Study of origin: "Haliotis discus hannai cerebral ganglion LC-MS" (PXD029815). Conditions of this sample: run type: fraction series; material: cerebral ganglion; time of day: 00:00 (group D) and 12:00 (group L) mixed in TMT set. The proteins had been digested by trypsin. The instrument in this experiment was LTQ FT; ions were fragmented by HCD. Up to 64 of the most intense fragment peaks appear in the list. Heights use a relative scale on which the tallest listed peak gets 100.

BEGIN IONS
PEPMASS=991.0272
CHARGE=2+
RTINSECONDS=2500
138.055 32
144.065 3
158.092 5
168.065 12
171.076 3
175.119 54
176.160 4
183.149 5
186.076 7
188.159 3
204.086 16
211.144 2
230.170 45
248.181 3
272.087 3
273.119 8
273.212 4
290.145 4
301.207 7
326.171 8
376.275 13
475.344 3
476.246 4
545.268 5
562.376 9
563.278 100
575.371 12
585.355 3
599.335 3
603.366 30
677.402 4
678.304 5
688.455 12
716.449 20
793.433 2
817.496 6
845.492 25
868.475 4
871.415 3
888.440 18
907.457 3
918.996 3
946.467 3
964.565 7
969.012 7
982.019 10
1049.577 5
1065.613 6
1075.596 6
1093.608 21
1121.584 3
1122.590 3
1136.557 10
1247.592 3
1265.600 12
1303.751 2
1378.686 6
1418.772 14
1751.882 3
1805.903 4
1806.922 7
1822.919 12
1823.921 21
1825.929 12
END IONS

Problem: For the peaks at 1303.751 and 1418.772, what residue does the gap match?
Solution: Gap: 115.021 | Match: aspartate (D) | Residue mass: 115.027

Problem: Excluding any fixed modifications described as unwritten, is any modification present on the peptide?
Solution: Yes. Mods: a TMT 6/10/11-plex tag on K4.

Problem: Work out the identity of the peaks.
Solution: y1 175.119 | y2 290.145 | y4 476.246 | y5 563.278 | y6 678.304 | y8 888.440 | y10 1136.557 | y11 1265.600 | y12 1378.686 | y13^2 868.475 | y14^2 918.996 | b4 603.366 | b5 716.449 | b6 845.492 | b8 1093.608 | b10 1303.751 | b11 1418.772 | b15 1806.922 | y1-NH3 158.092 | y2-NH3 273.119 | y5-H2O 545.268 | y8-NH3 871.415 | y11-H2O 1247.592 | b4-H2O 585.355 | b8-H2O 1075.596 | a4 575.371 | a5 688.455 | a6 817.496 | a8 1065.613 | precursor-H2O^2 982.019 | int PI-CO 183.149 | int PI 211.144 | int PID 326.171 | tag ion 230.170

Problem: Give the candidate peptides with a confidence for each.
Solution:
1. SGTK(tmt)IEFTPIDSSVDR [99%]

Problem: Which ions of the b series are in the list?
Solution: b4, b5, b6, b8, b10, b11 and b15.

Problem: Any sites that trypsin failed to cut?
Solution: 1, on the C-terminal side of K4.

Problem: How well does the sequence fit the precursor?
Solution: The theoretical value, m/z 991.0256, yields a relative error of +1.6 ppm.